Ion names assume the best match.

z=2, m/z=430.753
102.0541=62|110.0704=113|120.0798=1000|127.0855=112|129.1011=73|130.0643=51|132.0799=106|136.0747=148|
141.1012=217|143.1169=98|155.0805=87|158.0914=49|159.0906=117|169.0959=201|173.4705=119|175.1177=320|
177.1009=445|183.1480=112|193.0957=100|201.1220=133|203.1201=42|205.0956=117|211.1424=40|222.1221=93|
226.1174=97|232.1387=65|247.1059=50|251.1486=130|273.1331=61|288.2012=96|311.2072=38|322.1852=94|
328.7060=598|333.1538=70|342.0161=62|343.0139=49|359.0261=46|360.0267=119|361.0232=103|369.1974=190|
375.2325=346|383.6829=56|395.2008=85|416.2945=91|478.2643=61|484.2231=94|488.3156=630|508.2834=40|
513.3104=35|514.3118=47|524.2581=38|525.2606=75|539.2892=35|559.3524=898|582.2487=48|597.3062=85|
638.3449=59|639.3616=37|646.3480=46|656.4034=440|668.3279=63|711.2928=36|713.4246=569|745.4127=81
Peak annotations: {"y_1+ +R": 175.1177, "y_2+ +I": 288.2012, "y_3+ +S": 375.2325, "y_4+ +L": 488.3156, "y_5+ +A": 559.3524, "y_6+ +P": 656.4034, "y_6++": 328.7060, "y_7+ +G": 713.4246, "b_2+ +FG": 205.0956, "y_1-NH3+": 158.0914, "a_2+": 177.1009, "GP-CO internal": 127.0855, "PA-CO internal": 141.1012, "GP internal": 155.0805, "PA internal": 169.0959, "LS internal": 201.1220, "GPA internal": 226.1174, "imm(F)": 120.0798}
Likeliest peptide: FGPALSIR 99%
Mods: none
Elemental formula: C40H65N11O10
Calculated mass: 859.4916 Da
Matched intensity: 65%
Bonds covered: 7 of 7
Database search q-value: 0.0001
From protein: Polyadenylate-binding protein (ROHU_012745, A0A498LAI7)
Protein positions: 214-221
Precursor neutral mass: 859.491 Da
Residues the ladder does not order: none

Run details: Origin (species): Labeo rohita. Recorded for this sample: material: intestine tissue; treatment: vehicle (PBS injection); time: 48 hours post infection. The digesting enzyme was trypsin. Fragment spectra were generated by HCD and measured on Orbitrap Fusion.